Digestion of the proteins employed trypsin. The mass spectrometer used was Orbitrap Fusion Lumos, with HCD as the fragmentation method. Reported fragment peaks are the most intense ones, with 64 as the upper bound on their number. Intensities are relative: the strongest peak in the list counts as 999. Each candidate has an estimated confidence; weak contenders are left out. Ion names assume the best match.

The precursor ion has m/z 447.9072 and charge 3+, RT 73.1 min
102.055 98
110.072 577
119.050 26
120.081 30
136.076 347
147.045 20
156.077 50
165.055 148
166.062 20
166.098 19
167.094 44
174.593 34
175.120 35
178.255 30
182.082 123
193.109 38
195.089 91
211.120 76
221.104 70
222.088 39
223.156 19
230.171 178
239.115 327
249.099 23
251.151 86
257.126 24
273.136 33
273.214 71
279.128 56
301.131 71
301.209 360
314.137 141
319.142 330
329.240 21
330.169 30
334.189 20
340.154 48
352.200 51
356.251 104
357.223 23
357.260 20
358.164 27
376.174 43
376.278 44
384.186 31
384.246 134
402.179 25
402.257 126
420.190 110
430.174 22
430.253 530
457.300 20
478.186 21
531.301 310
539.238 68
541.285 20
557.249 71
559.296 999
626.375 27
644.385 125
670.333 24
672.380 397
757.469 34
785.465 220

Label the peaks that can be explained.
ion	m/z
y_1 +Y	182.08
y_2 +H	319.14
y_3 +T	420.19
y_4 +H	557.25
y_4 2+	279.13
y_5 +L	670.33
b_1 +(+229.16)-A	301.21
b_2 +E	430.25
b_3 +E	559.30
b_4 +L	672.38
b_5 +L	785.47
y_2-H2O	301.13
y_3-H2O	402.18
y_4-H2O	539.24
b_3-H2O	541.29
a_1	273.21
a_2	402.26
a_3	531.30
a_4	644.39
a_5	757.47
int HT-CO	211.12
int HT-H2O	221.10
int LH-CO	223.16
int HT	239.12
int LH	251.15
int LHT-H2O	334.19
int LHT	352.20
int HTH-H2O	358.16
int HTH	376.17
immonium E	102.06
immonium H	110.07
immonium Y	136.08
cleaved tag	230.17

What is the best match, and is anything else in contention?
(+229.16)-AEELLHTHY
Certainty: confident, 99%

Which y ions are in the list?
y1, y2, y3, y4 and y5.

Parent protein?
Hydrogenase, Fe-only (Dhaf_4621, B8FXM1), residues 500 to 508.

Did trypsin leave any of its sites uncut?
Missed sites: 0.

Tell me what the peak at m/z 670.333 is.
The signal at m/z 670.333 is annotated y_5: the last 5 residues (LHTHY), charge 1+.